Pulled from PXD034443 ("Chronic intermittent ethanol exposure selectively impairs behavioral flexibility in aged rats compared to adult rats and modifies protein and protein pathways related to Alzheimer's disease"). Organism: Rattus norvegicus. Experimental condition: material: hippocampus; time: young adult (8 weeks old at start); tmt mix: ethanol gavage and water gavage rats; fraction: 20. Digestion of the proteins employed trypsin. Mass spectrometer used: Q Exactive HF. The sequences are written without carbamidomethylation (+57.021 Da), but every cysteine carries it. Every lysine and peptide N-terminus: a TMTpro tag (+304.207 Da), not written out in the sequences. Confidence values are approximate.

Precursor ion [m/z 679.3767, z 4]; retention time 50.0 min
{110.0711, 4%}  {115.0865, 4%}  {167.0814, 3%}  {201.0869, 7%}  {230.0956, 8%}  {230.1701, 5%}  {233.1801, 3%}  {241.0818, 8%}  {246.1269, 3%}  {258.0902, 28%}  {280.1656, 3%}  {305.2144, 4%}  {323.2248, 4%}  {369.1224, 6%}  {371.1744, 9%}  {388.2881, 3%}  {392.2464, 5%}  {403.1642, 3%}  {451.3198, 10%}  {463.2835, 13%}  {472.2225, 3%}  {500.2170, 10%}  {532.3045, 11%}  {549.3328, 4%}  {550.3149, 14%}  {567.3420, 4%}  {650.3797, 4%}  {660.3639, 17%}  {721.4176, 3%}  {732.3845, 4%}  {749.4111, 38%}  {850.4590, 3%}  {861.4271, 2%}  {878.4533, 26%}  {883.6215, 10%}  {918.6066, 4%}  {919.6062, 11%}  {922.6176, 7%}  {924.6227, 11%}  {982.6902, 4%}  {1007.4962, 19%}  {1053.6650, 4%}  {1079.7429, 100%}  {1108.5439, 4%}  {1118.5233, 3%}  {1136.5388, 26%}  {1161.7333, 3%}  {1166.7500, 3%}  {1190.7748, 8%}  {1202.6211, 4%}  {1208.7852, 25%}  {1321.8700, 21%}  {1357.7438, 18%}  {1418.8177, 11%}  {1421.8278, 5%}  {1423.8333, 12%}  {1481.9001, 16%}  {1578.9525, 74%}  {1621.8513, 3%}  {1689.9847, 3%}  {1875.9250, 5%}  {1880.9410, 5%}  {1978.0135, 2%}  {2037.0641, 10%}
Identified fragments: 201.0869 int. AE, 230.0956 int. PC-CO, 258.0902 int. PC, 305.2144 cleaved tag, 371.1744 int. PCL, 392.2464 b1, 403.1642 int. CLE, 451.3198 y1, 463.2835 b2, 500.2170 int. EPCL, 532.3045 b3-H2O, 550.3149 b3, 660.3639 b4-H2O, 721.4176 a5, 732.3845 b5-NH3, 749.4111 b5, 850.4590 a6, 861.4271 b6-NH3, 878.4533 b6, 883.6215 y2, 982.6902 y3, 1007.4962 b7, 1079.7429 y4, 1108.5439 a8, 1118.5233 b8-H2O, 1136.5388 b8, 1190.7748 y5-H2O, 1208.7852 y5, 1321.8700 y6, 1357.7438 precursor++, 1481.9001 y7, 1578.9525 y8, 1689.9847 y9-H2O
Ranking: {"SASQAEEEPCLEPVKK": "99%"}
Theoretical neutral mass: 2713.4778 Da | Explained intensity: 77% | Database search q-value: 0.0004 | Protein's organism: Rattus norvegicus | Neutral mass: 2713.478 Da